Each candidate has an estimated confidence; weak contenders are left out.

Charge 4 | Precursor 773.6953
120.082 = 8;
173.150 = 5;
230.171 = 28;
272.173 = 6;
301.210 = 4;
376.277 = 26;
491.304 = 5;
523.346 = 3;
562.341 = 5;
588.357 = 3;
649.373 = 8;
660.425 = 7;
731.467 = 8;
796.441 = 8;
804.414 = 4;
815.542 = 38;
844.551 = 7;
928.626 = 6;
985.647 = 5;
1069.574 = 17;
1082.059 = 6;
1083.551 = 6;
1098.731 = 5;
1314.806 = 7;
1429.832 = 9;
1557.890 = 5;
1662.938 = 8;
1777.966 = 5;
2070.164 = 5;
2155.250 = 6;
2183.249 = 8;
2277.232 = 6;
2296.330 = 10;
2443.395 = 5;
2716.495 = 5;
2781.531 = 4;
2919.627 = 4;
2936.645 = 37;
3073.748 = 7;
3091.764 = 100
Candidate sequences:
#1 (tmt)-LK(tmt)DIGLTDDQIRENLLFSADK(tmt) (99%)
Theoretical neutral mass: 3090.7534 Da | Precursor error: -0.4 ppm | Explained intensity: 72% | Bonds covered: 14 of 20 | Protein: Cytochrome c1 (qcrC, Q0K6A7) | Observed mass: 3090.752 Da | Residues the ladder does not order: L1-D3, T7-D8, I11-N14
Fragment annotation: 3091.76 -> p+; 815.54 -> b3+; 230.17 -> cleaved tag; 376.28 -> y1+; 2296.33 -> b16+; 1429.83 -> b9+; 1662.94 -> y12+; 2183.25 -> b15+; 120.08 -> imm F; 649.37 -> y4+; 796.44 -> y5+; 1314.81 -> b8+; 2155.25 -> a15+; 2277.23 -> y18+; 928.63 -> b4+; 2070.16 -> b14+; 985.65 -> b5+; 491.30 -> y2+; 1557.89 -> b10+; 1777.97 -> y13+; 562.34 -> y3+; 1098.73 -> b6+; 2443.40 -> b17+; 2716.50 -> b20+

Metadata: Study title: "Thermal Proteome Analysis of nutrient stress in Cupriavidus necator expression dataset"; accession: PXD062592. The sample was prepared from Cupriavidus necator H16. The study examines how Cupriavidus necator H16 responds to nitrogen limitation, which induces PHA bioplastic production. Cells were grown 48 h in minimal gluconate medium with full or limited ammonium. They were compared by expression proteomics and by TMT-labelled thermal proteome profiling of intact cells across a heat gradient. Sample details: strain: H16; material: cells. Digestion: trypsin. Data were collected on Q Exactive. Fragments with a clear isotope pattern were recalculated as singly charged ions.